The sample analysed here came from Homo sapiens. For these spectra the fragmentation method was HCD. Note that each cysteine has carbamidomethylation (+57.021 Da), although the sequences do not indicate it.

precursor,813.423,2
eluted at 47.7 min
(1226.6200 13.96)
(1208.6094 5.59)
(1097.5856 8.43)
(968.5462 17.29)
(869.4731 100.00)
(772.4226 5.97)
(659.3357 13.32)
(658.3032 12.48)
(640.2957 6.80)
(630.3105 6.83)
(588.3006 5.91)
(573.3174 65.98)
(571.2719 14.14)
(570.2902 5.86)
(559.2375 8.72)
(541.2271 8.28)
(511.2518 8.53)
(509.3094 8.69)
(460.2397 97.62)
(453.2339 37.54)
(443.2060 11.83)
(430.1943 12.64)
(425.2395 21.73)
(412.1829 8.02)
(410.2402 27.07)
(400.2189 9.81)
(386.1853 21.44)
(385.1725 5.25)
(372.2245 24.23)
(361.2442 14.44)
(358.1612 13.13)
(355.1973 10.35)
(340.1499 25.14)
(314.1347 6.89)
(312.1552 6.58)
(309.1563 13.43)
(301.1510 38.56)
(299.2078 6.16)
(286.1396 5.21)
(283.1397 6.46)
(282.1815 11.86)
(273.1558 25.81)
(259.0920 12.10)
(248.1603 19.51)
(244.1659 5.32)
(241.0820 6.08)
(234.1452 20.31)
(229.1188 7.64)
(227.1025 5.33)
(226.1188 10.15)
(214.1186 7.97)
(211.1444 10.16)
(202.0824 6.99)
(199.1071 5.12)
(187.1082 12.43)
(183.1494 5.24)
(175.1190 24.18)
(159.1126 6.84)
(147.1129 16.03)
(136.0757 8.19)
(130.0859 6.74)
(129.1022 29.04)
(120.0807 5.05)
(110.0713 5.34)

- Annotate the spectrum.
  147.1129	y1
234.1452	y2
460.2397	y4
588.3006	y5
659.3357	y6
772.4226	y7
869.4731	y8
968.5462	y9
1097.5856	y10
1226.6200	y11
187.1082	b2
301.1510	b4
400.2189	b5
658.3032	b7
129.1022	y1-H2O
130.0859	y1-NH3
570.2902	y5-H2O
571.2719	y5-NH3
1208.6094	y11-H2O
226.1188	b3-H2O
283.1397	b4-H2O
511.2518	b6-H2O
640.2957	b7-H2O
159.1126	a2
273.1558	a4
372.2245	a5
630.3105	a7
183.1494	internal PL-CO
199.1071	internal PE-CO
202.0824	internal SGG
211.1444	internal PL
214.1186	internal GGV
227.1025	internal PE
229.1188	internal VE
241.0820	internal EE-H2O
259.0920	internal EE
282.1815	internal PLA
286.1396	internal GVE
314.1347	internal PES
340.1499	internal VEE-H2O
358.1612	internal VEE
410.2402	internal PLAQ

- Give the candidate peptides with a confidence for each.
  VSGGVEEVPLAQPESK
P(correct): 0.99
Also possible: none